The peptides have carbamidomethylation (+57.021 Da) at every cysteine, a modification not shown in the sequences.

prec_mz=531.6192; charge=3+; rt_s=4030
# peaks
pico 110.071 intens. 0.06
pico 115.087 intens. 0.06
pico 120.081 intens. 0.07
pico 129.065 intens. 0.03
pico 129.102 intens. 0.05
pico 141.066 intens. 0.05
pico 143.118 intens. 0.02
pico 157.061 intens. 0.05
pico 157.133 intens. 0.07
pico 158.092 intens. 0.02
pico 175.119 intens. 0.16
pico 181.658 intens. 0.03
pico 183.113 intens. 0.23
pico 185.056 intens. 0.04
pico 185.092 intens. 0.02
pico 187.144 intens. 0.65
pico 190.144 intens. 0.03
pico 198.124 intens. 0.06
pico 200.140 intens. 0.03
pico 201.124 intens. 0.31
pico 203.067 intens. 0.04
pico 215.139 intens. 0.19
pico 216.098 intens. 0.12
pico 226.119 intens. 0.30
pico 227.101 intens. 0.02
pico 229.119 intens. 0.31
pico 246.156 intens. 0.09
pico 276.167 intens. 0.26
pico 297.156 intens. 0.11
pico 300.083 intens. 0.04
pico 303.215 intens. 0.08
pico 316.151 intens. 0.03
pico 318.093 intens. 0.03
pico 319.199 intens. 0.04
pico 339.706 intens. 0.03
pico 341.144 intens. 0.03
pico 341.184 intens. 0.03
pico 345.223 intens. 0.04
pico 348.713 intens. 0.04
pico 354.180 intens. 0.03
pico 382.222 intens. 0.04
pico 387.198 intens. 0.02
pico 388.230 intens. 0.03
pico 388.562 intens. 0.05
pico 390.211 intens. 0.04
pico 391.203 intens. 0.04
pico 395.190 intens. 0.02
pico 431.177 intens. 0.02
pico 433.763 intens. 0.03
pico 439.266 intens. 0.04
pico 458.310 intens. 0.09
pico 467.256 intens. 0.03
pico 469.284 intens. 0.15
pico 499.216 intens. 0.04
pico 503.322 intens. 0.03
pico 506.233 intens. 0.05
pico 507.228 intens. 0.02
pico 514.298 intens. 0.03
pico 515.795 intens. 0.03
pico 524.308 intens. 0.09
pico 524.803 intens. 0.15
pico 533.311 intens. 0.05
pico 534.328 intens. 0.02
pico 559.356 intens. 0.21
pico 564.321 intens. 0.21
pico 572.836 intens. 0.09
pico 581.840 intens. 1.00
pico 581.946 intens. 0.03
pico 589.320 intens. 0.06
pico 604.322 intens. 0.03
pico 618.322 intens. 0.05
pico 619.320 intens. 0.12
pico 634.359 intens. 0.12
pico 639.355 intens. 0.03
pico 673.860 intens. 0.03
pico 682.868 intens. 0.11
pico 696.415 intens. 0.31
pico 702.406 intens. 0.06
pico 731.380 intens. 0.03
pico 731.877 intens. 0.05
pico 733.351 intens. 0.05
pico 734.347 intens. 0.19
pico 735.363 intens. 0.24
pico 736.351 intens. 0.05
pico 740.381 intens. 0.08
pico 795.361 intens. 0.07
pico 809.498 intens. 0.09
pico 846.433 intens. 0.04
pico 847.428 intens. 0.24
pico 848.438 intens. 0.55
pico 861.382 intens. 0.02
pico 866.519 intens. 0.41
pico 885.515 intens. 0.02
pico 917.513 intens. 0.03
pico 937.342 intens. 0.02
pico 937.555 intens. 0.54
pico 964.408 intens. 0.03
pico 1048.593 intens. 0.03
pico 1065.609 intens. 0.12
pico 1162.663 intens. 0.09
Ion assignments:
  175.119 y1
  246.156 y2
  345.223 y3
  458.310 y4
  559.356 y5
  696.415 y6
  348.713 y6 2+
  809.498 y7
  866.519 y8
  433.763 y8 2+
  937.555 y9
  469.284 y9 2+
  1065.609 y10
  533.311 y10 2+
  1162.663 y11
  581.840 y11 2+
  639.355 y12 2+
  682.868 y13 2+
  740.381 y14 2+
  229.119 b2
  316.151 b3
  431.177 b4
  158.092 y1-NH3
  339.706 y6-H2O 2+
  1048.593 y10-NH3
  524.308 y10-H2O 2+
  524.803 y10-NH3 2+
  572.836 y11-H2O 2+
  673.860 y13-H2O 2+
  731.380 y14-H2O 2+
  731.877 y14-NH3 2+
  201.124 a2
  129.065 internal-AG
  185.056 internal-DS-H2O
  187.144 internal-TL-CO
  198.124 internal-PQ-CO
  203.067 internal-DS
  215.139 internal-TL
  226.119 internal-PQ
  297.156 internal-PQA
  300.083 internal-DSD-H2O
  318.093 internal-DSD
  341.144 internal-DPQ
  354.180 internal-PQAG
  604.322 internal-PQAGLH
  110.071 imm(H)
Ranking:
- LDSDPQAGLHTLVAR (confidence 99%)
PTMs: none
Theoretical neutral mass: 1591.8318 Da
Bond coverage: 14 of 14
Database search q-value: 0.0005
Source protein: ESX-5 secretion system protein EccC5 (eccC5, P9WNA5)
Protein positions: 1078-1092
Taxon: Mycobacterium tuberculosis
Observed mass: 1591.836 Da

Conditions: Sample species: Mycobacterium tuberculosis H37Rv. Protein cleavage by trypsin. Instrument of acquisition: Orbitrap Eclipse.